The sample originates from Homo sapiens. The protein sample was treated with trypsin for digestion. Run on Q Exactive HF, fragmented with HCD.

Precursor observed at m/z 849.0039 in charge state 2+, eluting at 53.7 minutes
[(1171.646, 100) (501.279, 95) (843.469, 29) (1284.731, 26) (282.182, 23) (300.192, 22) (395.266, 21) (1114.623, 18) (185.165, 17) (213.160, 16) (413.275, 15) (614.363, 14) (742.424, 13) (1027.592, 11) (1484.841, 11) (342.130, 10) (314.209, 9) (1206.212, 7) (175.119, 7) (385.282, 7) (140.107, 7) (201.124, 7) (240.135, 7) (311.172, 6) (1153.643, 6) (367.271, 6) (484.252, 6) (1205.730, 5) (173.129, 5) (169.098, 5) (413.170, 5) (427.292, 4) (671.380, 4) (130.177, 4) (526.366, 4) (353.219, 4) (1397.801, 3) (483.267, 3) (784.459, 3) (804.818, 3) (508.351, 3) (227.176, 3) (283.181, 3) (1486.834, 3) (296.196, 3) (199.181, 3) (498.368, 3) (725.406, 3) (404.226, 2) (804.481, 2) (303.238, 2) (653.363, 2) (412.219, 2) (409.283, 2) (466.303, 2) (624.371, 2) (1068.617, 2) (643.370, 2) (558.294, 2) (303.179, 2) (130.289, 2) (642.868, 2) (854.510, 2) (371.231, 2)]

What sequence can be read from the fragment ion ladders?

The precursor at m/z 849.0039 with charge 2+ has a neutral mass of 1695.993 Da.

Series: y; read from: C-terminus; start: water plus a proton (19.018):
y1 175.119: +156.101 = R
y2 303.179: +128.060 = Q
y3 404.226: +101.047 = T
y4 501.279: +97.053 = P
y5 614.363: +113.084 = L/I
y6 742.424: +128.061 = Q
y7 843.469: +101.045 = T
y? 1027.592: +184.123 = perhaps A + L/I (order unknown)
y? 1114.623: +87.031 = S
y? 1171.646: +57.023 = G
y? 1284.731: +113.085 = L/I
y? 1397.801: +113.070 = L/I
y? 1484.841: +87.040 = S
Delta mass, final y ion to intact peptide (MH+): 212.16 = perhaps L/I + V (order unknown)

b series, read from the N-terminus, starting from a proton (1.007):
b2 213.160: +212.153 = perhaps L/I + V (order unknown)
b3 300.192: +87.032 = S
b4 413.275: +113.083 = L/I
b5 526.366: +113.091 = L/I

These steps get as far as <212.153>SLLGS<184.123>TQLPTQR, leaving the gaps open. I and L are not distinguished.

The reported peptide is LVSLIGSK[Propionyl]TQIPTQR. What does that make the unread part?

212.153 Da is LV, whose residues add up to 212.152.
184.123 Da is K[Propionyl], whose residues add up to 184.121.
The peptide's calculated mass is 1695.988 Da.

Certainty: very likely
Assigned peaks: y1 at 175.119 | y2 at 303.179 | y3 at 404.226 | y4 at 501.279 | y5 at 614.363 | y6 at 742.424 | y7 at 843.469 | y8 at 1027.592 | y9 at 1114.623 | y10 at 1171.646 | y11 at 1284.731 | y11^2 at 642.868 | y12 at 1397.801 | y13 at 1484.841 | b2 at 213.160 | b3 at 300.192 | b4 at 413.275 | b5 at 526.366 | y4-H2O at 483.267 | y4-NH3 at 484.252 | y10-H2O at 1153.643 | b3-H2O at 282.182 | b4-H2O at 395.266 | b5-H2O at 508.351 | a2 at 185.165 | a4 at 385.282 | a5 at 498.368 | int(SL-CO) at 173.129 | int(LI-CO) at 199.181 | int(SL) at 201.124 | int(LI) at 227.176 | int(SLI-H2O) at 296.196 | int(SLI) at 314.209 | int(SLIG) at 371.231 | y11^2+i at 643.370